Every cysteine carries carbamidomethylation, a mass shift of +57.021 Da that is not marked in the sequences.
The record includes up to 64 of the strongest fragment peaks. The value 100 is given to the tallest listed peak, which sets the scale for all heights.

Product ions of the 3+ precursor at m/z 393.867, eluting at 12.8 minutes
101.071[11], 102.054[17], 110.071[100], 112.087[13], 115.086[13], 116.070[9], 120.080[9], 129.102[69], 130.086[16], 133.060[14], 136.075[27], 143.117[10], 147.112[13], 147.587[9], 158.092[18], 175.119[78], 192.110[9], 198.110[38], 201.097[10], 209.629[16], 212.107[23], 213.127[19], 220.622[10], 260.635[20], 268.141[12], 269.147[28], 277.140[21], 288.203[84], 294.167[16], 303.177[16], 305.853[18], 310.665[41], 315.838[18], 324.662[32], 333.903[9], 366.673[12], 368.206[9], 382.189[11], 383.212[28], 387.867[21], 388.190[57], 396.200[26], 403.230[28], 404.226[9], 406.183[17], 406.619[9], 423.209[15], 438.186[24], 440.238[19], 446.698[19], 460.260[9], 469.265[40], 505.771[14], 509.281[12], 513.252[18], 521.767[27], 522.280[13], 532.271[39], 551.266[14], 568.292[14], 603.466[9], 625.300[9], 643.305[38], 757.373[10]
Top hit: HREPQEDLR
Confidence: 99%
Formula: C48H78N18O17 | Monoisotopic mass: 1178.5792 Da | Cleavages seen: 8 of 8 | Neutral mass: 1178.579 Da | Order not fixed by the main ion series: none
Fragment matches: {"imm Q": 101.071, "imm E": 102.054, "imm H": 110.071, "imm R-NH3": 112.087, "b2²⁺": 147.587, "y1-NH3": 158.092, "y1": 175.119, "b3²⁺": 212.107, "b4²⁺": 260.635, "b2-NH3": 277.140, "y2": 288.203, "b2": 294.167, "b5²⁺": 324.662, "prec-H2O³⁺": 387.867, "prec-NH3³⁺": 388.190, "y3": 403.230, "b3-NH3": 406.183, "b3": 423.209, "b7-NH3²⁺": 438.186, "b7²⁺": 446.698, "y8-NH3²⁺": 513.252, "y8²⁺": 521.767, "y4": 532.271, "y5-NH3": 643.305}

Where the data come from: Sample details: run type: standard. MS/MS fragmentation: HCD. The sample consists of synthetic peptides.